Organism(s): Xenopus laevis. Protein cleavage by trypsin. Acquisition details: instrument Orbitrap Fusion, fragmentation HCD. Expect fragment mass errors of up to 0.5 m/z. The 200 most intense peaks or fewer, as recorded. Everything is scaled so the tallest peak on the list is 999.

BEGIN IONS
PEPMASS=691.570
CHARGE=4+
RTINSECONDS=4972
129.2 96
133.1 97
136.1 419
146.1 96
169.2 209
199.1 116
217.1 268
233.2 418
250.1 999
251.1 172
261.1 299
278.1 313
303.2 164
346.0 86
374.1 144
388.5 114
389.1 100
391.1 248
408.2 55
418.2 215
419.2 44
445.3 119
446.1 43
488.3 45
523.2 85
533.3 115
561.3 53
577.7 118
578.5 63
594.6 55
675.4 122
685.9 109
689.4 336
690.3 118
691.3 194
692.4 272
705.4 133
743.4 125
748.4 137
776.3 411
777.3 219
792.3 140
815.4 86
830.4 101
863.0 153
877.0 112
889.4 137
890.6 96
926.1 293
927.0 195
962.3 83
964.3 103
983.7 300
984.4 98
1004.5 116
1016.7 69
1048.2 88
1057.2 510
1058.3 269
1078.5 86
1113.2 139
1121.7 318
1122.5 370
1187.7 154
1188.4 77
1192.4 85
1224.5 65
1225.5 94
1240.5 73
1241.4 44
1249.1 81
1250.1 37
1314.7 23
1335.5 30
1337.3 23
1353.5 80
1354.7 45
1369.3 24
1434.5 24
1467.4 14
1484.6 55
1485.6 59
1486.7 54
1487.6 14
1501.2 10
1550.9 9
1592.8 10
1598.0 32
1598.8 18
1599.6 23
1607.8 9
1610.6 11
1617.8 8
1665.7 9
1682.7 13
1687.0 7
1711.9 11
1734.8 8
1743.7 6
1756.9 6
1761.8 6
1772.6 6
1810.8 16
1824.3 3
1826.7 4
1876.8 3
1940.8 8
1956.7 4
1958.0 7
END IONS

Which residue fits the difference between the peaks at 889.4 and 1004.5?
The observed gap, 115.1, agrees with the residue mass of aspartate (D), 115.0.

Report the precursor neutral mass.
Applying (m/z − 1.00728) × 4 yields 2762.251 Da.

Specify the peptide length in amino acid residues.
Number of residues: 23.

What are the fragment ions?
y2 +RK: 303.2
y3 +D: 418.2
y4 +D: 533.3
y6 +GV: 689.4
y7 +S: 776.3
y8 +L: 889.4
y8++: 445.3
y9 +D: 1004.5
y12++ +FEE: 705.4
y16++: 926.1
y17++ +D: 983.7
y18++ +F: 1057.2
y19++ +E: 1121.7
b2 +NY: 278.1
b3 +I: 391.1
b10: 1225.5
y1-H2O: 129.2
y18-H2O++: 1048.2
b2-NH3: 261.1
b3-NH3: 374.1
b12-NH3: 1484.6
a2: 250.1
Imm-Y: 136.1
y3 13C: 419.2
y6 13C: 690.3
y7 13C: 777.3
y8 13C: 890.6
b12-NH3 13C: 1485.6

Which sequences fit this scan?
{"NYIMEFDVGREFEEDLSGVDDRK": 0.99}